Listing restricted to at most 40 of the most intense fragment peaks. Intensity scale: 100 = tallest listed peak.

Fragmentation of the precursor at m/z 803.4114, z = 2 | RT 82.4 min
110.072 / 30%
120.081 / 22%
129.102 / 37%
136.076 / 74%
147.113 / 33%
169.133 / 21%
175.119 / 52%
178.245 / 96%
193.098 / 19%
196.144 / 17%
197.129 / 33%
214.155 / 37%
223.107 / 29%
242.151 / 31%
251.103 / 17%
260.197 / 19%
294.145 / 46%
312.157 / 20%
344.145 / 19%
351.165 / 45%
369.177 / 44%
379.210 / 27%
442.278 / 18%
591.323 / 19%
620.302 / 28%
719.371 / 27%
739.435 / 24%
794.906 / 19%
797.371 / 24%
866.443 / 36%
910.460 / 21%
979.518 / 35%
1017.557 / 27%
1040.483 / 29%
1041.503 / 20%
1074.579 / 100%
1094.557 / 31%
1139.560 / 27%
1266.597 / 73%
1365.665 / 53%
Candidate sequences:
1) (-17.03)-QVTGYGGGSAAETALLK (probable, 90%)
Modifications: cyclisation to pyroglutamate on the N-terminus
Calculated monoisotopic mass: 1604.8046 Da
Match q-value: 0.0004
Precursor neutral mass: 1604.808 Da
Annotated peaks: 1074.58 [y12], 136.08 [imm. Y], 294.15 [b3-H2O], 351.17 [b4-H2O], 369.18 [b4], 129.10 [y1-H2O], 147.11 [y1], 1017.56 [y11], 312.16 [b3], 260.20 [y2], 193.10 [b2-H2O]

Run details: Sampled organism(s): Moorella thermoacetica ATCC 39073. Experimental condition: strain: ATCC 39073. Proteins were proteolysed with trypsin. Spectra from Orbitrap Fusion Lumos, fragmentation method HCD.